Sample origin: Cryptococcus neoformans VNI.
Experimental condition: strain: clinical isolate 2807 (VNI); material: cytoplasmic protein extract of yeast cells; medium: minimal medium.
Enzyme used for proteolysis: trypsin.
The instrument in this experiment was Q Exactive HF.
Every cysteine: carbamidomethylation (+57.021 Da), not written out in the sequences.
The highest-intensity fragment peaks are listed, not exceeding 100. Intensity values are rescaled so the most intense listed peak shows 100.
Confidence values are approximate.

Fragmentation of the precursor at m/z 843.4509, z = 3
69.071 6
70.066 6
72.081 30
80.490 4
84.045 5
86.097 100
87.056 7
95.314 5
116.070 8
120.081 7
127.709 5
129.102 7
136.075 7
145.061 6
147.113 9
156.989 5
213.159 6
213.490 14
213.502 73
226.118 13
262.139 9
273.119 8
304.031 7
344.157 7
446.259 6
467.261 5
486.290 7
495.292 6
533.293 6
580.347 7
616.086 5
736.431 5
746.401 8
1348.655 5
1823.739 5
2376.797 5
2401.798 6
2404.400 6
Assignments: y1 at 147.113; y2 at 262.139; y4 at 446.259; y5 at 533.293; y7 at 746.401; b5 at 495.292; b7 at 736.431; a2 at 129.102; internal IV at 213.159; internal PQ at 226.118; internal PQIQ at 467.261; internal PQIQI at 580.347; immonium P at 70.066; immonium V at 72.081; immonium Q-NH3 at 84.045; immonium L/I at 86.097; immonium N at 87.056; immonium F at 120.081
Rank 1: GVPQIQITFDIDADGIVNVSAIDK
Confidence: 0.90
Other contenders: none close
Modified residues: none
Monoisotopic mass: 2527.3170 Da
Backbone bonds with an ion: 7 of 23
From protein: Iron-sulfur cluster biogenesis chaperone, mitochondrial (CNAG_05199, J9VPF5)
Taxon: Cryptococcus neoformans
Precursor neutral mass: 2527.331 Da
Residues whose order the peaks leave open: G1-I5, Q6-I7, T8-V17, N18-V19, A21-I22